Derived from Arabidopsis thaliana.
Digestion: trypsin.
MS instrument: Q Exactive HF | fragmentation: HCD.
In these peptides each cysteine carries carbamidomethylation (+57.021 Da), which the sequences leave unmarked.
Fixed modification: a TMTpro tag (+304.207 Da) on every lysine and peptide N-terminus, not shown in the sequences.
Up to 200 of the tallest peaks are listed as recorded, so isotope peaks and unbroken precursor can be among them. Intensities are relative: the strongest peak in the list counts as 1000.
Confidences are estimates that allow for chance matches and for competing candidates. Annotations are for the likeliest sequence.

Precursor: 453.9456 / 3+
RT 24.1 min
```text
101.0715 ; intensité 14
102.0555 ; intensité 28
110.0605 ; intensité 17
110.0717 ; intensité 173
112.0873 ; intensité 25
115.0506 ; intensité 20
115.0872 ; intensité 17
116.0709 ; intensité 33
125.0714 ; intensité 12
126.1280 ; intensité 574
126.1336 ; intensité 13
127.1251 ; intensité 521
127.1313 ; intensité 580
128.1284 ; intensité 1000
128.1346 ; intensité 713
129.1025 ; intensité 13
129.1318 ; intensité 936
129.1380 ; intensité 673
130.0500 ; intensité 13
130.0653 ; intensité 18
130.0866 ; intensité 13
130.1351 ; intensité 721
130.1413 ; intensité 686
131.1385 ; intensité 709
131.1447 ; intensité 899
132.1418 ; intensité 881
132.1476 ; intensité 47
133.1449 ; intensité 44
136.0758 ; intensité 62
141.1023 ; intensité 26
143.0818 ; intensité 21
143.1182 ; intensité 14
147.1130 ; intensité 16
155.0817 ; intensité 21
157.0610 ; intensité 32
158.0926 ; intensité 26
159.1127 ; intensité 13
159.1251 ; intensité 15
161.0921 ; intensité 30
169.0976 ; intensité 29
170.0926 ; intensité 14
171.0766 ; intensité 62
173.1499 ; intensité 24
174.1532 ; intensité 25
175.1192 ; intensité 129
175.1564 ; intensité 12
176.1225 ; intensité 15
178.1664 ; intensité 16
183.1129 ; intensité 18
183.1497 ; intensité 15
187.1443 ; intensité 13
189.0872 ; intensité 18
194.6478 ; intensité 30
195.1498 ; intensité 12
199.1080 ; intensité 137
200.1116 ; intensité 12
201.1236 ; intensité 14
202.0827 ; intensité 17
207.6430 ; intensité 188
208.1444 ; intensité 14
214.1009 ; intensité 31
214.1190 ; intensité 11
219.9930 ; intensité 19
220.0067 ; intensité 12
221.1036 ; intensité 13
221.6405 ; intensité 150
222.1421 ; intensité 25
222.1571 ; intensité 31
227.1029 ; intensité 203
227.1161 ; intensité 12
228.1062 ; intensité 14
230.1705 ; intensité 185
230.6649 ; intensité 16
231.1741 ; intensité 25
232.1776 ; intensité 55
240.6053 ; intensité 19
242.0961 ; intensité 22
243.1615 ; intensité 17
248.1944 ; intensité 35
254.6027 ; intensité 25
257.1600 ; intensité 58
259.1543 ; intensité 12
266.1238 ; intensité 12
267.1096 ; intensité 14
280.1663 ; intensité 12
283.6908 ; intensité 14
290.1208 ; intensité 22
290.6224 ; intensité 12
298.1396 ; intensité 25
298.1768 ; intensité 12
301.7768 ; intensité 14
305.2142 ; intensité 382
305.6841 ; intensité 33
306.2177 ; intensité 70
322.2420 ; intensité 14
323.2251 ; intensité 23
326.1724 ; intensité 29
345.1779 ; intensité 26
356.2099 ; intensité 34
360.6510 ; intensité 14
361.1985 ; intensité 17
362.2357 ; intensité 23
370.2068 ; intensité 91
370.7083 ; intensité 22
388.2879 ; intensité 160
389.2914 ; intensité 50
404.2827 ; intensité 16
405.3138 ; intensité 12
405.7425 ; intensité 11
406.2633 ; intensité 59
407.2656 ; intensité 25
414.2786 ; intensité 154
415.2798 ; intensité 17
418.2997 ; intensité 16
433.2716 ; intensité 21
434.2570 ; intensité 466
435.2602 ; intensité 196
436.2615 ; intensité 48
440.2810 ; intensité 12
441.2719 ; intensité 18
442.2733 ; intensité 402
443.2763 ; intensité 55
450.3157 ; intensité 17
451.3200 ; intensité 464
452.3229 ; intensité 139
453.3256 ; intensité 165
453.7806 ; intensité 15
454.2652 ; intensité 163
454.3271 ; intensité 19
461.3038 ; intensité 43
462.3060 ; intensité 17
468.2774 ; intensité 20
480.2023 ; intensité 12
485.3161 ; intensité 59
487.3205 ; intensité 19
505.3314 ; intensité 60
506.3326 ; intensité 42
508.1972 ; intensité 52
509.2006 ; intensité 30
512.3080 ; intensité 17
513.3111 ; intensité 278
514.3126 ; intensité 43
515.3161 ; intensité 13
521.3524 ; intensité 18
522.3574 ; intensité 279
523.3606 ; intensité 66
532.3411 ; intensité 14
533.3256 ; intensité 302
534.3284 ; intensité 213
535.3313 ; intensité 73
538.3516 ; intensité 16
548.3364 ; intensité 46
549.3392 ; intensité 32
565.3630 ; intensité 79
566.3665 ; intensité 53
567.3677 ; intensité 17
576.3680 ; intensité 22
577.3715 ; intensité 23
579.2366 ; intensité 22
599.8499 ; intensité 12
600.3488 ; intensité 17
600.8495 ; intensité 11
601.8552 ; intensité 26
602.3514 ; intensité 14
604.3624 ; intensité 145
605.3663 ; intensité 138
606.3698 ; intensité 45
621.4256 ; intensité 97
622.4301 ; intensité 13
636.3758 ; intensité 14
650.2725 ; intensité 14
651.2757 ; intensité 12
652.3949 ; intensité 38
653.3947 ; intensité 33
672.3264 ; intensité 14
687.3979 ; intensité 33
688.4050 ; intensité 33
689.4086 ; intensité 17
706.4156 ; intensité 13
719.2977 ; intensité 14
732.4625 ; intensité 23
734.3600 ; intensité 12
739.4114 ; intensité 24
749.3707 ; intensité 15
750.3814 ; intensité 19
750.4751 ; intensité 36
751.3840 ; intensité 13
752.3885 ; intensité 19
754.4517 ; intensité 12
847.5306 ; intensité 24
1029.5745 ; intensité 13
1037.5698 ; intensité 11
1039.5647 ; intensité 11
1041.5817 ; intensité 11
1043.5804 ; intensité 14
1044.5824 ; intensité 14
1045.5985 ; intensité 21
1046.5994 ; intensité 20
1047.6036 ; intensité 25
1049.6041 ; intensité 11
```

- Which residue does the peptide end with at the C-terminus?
  Lysine (K)

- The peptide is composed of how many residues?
  It has 7 residues.

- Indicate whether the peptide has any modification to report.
  No, none.

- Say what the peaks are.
  102.06 → Imm-E
110.07 → Imm-H
126.13 → reporter
126.13 → reporter
127.13 → reporter
127.13 → reporter
128.13 → reporter
128.13 → reporter
129.13 → reporter
129.14 → reporter
130.14 → reporter
130.14 → reporter
131.14 → reporter
131.14 → reporter
132.14 → reporter
132.15 → reporter
133.14 → reporter
221.64 → b_1(2+)
222.14 → b_1(2+) M+1
257.16 → b_2(2+)
298.14 → internal APE
305.21 → intact tag
305.68 → b_3(2+)
306.22 → intact tag M+1
326.17 → internal PEV
361.20 → b_4-H2O(2+)
370.21 → b_4(2+)
370.71 → b_4(2+) M+1
414.28 → a_1
415.28 → a_1 M+1
442.27 → b_1
443.28 → b_1 M+1
451.32 → y_1
452.32 → y_1 M+1
485.32 → a_2
505.33 → y_2-NH3
506.33 → y_2-NH3 M+1
513.31 → b_2
514.31 → b_2 M+1
515.32 → b_2 M+2
522.36 → y_2
523.36 → y_2 M+1
621.43 → y_3
622.43 → y_3 M+1
732.46 → y_4-H2O
739.41 → b_4
750.48 → y_4

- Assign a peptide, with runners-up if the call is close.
  HAPEVAK
Estimated probability: 99%

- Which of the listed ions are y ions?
  y1, y2, y3 and y4.